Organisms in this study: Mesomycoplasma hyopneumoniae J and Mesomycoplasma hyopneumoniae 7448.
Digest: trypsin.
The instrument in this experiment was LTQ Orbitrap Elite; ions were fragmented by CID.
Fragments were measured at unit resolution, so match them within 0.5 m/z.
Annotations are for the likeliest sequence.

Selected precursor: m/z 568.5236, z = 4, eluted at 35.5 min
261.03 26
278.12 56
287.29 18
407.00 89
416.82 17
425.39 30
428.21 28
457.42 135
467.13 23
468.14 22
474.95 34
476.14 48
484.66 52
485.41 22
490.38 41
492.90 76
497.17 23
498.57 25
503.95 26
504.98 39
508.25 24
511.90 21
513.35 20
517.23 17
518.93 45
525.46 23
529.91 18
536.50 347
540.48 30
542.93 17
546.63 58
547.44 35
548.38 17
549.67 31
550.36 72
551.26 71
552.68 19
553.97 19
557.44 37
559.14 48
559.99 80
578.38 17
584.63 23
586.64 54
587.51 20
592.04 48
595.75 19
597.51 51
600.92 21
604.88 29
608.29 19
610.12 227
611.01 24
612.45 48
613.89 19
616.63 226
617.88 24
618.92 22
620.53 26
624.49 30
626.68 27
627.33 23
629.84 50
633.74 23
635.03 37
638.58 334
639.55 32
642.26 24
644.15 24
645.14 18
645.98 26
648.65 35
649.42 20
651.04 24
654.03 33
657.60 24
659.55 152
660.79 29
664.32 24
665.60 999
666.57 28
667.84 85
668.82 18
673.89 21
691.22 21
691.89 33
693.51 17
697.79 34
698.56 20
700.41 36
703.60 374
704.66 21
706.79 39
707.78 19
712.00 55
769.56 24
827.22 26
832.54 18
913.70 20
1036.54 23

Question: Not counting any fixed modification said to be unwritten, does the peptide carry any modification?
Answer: No, none.

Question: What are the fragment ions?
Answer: [(457.42, "y8^2"), (536.50, "y10^2 +SA"), (610.12, "y11^2 +F"), (638.58, "y12^2 +G"), (616.63, "y17^3"), (665.60, "y18^3 +F"), (703.60, "y19^3 +N"), (278.12, "b2 +YN"), (659.55, "y18-H2O^3"), (407.00, "y11^3 or b3-H2O")]

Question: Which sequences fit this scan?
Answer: YNFGHDDFGFSAPADKILEK
Posterior probability: 99%

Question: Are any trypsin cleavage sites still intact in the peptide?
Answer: 1 missed: after K16.

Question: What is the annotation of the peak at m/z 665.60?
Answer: The peak at m/z 665.60 is y18^3: the last 18 residues (FGHDDFGFSAPADKILEK), charge 3+.

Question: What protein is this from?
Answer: transketolase (tkt, Q4A9Q9, Mesomycoplasma hyopneumoniae), residues 579 to 598.